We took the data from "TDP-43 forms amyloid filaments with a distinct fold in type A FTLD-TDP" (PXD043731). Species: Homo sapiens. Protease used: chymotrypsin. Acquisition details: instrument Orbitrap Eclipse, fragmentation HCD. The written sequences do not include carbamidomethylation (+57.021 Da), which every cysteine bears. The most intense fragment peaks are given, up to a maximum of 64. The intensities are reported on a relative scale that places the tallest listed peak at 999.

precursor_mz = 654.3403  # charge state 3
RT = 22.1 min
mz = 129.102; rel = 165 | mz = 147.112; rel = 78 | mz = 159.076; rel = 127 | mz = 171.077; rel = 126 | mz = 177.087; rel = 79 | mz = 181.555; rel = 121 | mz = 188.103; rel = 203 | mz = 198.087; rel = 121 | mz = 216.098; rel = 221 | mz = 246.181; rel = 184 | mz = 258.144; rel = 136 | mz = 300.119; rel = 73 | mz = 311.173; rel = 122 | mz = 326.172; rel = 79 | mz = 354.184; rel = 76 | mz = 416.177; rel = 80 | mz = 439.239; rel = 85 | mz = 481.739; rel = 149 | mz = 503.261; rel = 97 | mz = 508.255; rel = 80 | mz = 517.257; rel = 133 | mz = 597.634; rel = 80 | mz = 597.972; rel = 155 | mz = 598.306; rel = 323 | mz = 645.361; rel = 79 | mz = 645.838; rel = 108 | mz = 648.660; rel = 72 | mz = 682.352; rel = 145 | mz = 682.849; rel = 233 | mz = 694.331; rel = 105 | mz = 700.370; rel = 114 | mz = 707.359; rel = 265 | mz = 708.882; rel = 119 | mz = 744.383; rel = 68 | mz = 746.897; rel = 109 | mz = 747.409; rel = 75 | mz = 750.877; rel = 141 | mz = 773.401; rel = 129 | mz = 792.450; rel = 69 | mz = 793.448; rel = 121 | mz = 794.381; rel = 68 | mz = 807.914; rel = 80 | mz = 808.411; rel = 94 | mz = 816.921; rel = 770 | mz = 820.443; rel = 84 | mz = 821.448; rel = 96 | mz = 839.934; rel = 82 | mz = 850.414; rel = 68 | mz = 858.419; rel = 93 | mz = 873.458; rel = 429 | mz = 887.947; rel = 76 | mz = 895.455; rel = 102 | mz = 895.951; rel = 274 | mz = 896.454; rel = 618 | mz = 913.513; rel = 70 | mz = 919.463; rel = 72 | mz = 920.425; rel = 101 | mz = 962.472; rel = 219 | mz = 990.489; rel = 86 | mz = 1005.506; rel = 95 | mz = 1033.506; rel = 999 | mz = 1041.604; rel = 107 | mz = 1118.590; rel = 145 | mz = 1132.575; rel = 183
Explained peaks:
* 147.112 = y1 +K
* 246.181 = y2 +V
* 919.463 = y8
* 990.489 = y9 +A
* 1118.590 = y10 +K
* 708.882 = y13^2+ +QAV
* 773.401 = y14^2+ +E
* 816.921 = y15^2+ +S
* 873.458 = y16^2+ +I
* 216.098 = b2 +NT
* 858.419 = b16^2+
* 129.102 = y1-H2O
* 700.370 = y13-NH3^2+
* 807.914 = y15-H2O^2+
* 808.411 = y15-NH3^2+
* 198.087 = b2-H2O
* 311.173 = b3-H2O
* 188.103 = a2
* 648.660 = p-NH3^3+
* 416.177 = internal SEQA
Peptide candidates:
* NTISEQAVKASRSNNDVK | 99%
Modified residues: none | Chemical formula: C79H137N27O31 | Monoisotopic mass: 1959.9974 Da | Bonds covered: 9 of 17 | From protein: Disks large-associated protein 1 (DLGAP1, O14490) | Residues: 241-258 | Order taken from the database: N1-T2, Q6-V8, S11-D16